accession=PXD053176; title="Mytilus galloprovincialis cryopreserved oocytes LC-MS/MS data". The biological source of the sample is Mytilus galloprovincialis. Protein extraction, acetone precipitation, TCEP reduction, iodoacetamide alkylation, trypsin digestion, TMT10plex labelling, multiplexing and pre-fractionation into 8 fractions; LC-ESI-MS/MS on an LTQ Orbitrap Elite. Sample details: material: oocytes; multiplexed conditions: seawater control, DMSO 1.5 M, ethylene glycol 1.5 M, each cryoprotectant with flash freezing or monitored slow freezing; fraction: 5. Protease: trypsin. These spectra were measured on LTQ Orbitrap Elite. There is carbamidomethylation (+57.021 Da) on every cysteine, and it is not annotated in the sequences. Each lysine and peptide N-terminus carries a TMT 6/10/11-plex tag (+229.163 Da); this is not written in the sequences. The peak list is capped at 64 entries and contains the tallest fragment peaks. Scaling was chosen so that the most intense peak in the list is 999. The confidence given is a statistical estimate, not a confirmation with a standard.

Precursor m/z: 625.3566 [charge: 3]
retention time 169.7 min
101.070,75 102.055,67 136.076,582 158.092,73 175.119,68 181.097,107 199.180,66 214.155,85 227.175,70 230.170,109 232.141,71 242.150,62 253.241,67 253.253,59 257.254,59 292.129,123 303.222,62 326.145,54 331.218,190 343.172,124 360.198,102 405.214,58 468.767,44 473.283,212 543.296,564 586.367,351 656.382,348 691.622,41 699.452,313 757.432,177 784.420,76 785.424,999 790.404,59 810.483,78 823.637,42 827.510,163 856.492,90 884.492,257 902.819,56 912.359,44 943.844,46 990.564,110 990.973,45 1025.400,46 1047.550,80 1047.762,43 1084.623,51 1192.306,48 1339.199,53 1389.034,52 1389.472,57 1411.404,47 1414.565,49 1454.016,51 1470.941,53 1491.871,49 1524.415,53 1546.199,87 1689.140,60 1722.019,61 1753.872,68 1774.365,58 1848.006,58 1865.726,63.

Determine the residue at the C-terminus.
Arginine, written R.

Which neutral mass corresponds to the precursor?
Result 1873.048 Da; calc: (m/z − 1.00728) × 3.

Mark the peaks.
ion	m/z
y1 +R	175.119
y2 +G	232.141
y3 +Q	360.198
y4 +I	473.283
y5 +L	586.367
y6 +I	699.452
y7 +Q	827.510
y8 +Y	990.564
b1 +T	331.218
b3 +PD	543.296
b4 +L	656.382
b5 +E	785.424
b6 +V	884.492
b7 +Y	1047.550
y1-NH3	158.092
y3-NH3	343.172
y7-NH3	810.483
a1	303.222
a5	757.432
a6	856.492
IL-CO internal	199.180
QI-CO internal	214.155
IL internal	227.175
QI internal	242.150
YQ internal	292.129
YQI internal	405.214
imm(Q)	101.070
imm(E)	102.055
imm(Y)	136.076
whole tag	230.170

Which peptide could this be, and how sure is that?
TPDLEVYQILIQGR
ID confidence: 99%

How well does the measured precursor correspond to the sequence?
m/z calculated: 625.3577. Resulting error: -1.7 ppm.

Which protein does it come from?
ZP domain-containing protein (MGAL_10B052630, A0A8B6FDI6), residues 89 to 102.